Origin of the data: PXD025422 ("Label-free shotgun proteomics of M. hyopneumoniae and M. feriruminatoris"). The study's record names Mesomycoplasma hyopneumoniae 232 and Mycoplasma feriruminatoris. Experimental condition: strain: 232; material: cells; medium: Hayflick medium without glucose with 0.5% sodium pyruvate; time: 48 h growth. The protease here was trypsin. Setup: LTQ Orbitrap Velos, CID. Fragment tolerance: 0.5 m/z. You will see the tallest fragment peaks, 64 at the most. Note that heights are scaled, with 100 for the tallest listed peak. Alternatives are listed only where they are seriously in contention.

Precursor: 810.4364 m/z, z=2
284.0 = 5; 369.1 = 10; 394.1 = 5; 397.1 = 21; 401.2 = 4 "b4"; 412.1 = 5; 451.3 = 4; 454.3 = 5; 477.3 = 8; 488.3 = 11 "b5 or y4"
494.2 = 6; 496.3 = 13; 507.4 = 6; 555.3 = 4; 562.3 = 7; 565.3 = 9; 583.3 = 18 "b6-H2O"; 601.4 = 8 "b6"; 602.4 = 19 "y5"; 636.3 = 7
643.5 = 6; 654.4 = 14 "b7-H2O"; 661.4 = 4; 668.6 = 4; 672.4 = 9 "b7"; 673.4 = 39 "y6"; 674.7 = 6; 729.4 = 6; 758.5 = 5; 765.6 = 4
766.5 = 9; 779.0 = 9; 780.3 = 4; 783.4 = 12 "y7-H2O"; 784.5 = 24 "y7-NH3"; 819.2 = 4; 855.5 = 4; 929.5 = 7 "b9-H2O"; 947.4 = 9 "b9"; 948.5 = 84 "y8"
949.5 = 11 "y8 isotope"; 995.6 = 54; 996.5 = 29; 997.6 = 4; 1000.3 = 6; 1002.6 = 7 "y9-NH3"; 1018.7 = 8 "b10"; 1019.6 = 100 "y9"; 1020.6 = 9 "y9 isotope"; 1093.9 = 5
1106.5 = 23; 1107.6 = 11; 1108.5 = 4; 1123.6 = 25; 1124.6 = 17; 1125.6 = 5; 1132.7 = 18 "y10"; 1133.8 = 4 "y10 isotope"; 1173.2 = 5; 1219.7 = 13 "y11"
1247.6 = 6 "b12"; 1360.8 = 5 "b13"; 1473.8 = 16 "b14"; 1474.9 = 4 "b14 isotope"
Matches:
1. ASLESIAFQANDLIK, probability 0.99
PTMs: none; Intensity explained: 55%; Backbone bonds with an ion: 9 of 14; Taxon: Mesomycoplasma hyopneumoniae; Neutral mass: 1618.858 Da